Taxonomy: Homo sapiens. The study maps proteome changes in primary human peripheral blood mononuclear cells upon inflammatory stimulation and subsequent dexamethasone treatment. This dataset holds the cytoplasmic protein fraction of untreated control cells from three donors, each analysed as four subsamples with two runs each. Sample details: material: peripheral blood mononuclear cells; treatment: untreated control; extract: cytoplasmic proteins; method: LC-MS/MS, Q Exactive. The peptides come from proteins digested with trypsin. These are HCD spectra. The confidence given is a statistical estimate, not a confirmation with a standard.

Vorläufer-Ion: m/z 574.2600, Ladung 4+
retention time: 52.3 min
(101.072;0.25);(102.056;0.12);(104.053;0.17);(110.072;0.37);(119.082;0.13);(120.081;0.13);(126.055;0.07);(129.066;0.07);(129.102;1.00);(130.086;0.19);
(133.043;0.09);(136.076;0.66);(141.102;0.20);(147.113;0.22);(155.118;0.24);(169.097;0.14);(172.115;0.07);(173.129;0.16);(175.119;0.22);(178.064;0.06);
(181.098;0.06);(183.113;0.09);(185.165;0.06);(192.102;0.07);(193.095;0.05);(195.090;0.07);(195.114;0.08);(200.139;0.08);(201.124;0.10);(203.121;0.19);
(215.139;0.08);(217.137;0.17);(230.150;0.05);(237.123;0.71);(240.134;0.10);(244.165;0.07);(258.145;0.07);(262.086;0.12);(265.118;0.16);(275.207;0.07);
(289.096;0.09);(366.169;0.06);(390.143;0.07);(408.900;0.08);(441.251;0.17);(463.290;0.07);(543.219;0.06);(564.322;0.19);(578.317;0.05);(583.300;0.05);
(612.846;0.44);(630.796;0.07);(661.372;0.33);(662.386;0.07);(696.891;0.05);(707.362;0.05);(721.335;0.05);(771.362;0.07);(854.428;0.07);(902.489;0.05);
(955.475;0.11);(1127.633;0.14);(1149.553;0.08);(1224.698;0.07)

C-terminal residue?
Lysine, symbol K.

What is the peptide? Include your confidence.
* TYTC[Carbamidomethyl]QVTYQGHTFEDSTKK, fairly high

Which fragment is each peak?
101.072 imm. Q, 102.056 imm. E, 110.072 imm. H, 120.081 imm. F, 129.102 y1-H2O, 130.086 y1-NH3, 133.043 imm. C(cam), 136.076 imm. Y, 147.113 y1, 237.123 a2, 265.118 b2, 275.207 y2, 366.169 b3, 390.143 int TC[Carbamidomethyl]Q, 463.290 y4, 578.317 y5, 630.796 y11-NH3++, 707.362 y6, 771.362 y13++, 854.428 y7, 955.475 y8, 1149.553 y10

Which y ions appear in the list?
y1, y2, y4, y5, y6, y7, y8, y10 and y13.

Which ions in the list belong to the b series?
b2 and b3.

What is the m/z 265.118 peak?
The peak at m/z 265.118 belongs to b2, i.e. the first 2 residues (TY), charge 1+.

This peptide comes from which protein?
Immunoglobulin heavy constant epsilon (IGHE, P01854), residues 190 to 208.